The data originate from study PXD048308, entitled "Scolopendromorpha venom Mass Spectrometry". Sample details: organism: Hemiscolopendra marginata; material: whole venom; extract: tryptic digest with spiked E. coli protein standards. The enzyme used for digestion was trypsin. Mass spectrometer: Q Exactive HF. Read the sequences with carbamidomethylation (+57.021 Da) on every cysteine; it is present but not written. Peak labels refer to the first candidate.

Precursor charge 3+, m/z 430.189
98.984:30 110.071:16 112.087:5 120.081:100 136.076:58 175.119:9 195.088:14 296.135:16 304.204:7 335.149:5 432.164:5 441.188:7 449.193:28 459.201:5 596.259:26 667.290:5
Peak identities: 110.071 [H immonium], 112.087 [R-NH3 immonium], 120.081 [F immonium], 136.076 [Y immonium], 175.119 [y1], 195.088 [b2], 296.135 [b3], 335.149 [y2], 432.164 [y3-NH3], 441.188 [b4-H2O], 449.193 [y3], 459.201 [b4], 596.259 [y4], 667.290 [y5]
ID: GHTYYAFNCR (confidence 0.99)
Modified residues: only the fixed ones
Elemental formula: C57H77N17O16S
Monoisotopic mass: 1287.5455 Da
Cleavages seen: 8 of 9
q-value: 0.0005
Protein match: SLPTX11 (A0A646QCQ6)
Protein positions: 224-233
Order not shown by the fragments: G1-H2